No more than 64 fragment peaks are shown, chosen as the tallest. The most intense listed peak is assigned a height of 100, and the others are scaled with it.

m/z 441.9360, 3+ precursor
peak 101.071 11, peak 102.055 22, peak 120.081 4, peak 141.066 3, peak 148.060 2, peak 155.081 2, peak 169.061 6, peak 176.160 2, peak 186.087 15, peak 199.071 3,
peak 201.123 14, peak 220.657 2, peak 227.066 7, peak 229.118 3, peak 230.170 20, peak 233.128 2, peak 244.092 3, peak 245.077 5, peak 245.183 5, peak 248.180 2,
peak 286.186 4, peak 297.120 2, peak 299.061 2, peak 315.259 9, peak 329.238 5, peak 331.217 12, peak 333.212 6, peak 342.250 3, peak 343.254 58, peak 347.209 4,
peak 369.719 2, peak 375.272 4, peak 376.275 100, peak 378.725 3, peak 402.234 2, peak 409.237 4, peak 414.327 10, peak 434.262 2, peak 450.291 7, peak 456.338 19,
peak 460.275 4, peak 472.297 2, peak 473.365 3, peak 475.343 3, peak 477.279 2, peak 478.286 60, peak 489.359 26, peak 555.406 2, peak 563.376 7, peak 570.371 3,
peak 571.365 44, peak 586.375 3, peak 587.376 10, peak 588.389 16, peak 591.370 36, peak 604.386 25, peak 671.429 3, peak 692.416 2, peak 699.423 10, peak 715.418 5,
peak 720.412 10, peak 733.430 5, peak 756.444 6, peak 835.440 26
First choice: (tmt)-TFLEDLK(tmt)
Assignment confidence: 99%
Formula: C56[13C]8H104N10[15N]2O17
Theoretical neutral mass: 1322.7851 Da
Mass error: +0.8 ppm
Intensity explained: 58%
Bonds covered: 6 of 6
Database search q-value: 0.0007
From protein: Cysteine--tRNA ligase (cysS, A0ABX6NER0)
Position in protein: 420-426
Species: Oceanidesulfovibrio marinus
Residues the ladder does not order: none
What each peak is: 376.28: y1; 489.36: y2; 245.18: y2++; 604.39: y3; 733.43: y4; 331.22: b1; 478.29: b2; 591.37: b3; 720.41: b4; 835.44: b5; 586.38: y3-H2O; 715.42: y4-H2O; 460.28: b2-H2O; 450.29: a2; 563.38: a3; 692.42: a4; 201.12: internal DL-CO; 227.07: internal ED-H2O; 229.12: internal DL; 245.08: internal ED; 102.06: imm E; 120.08: imm F; 230.17: tag ion

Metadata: Sample species: Oceanidesulfovibrio marinus. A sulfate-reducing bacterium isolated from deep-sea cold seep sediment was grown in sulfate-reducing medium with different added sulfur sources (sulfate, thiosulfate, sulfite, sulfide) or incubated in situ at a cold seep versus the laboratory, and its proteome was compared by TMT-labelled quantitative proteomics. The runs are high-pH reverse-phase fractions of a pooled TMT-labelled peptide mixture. Conditions of this sample: run type: fraction series; strain: CS1; material: cells. The digest was prepared with trypsin. Acquired on Q Exactive Plus with HCD.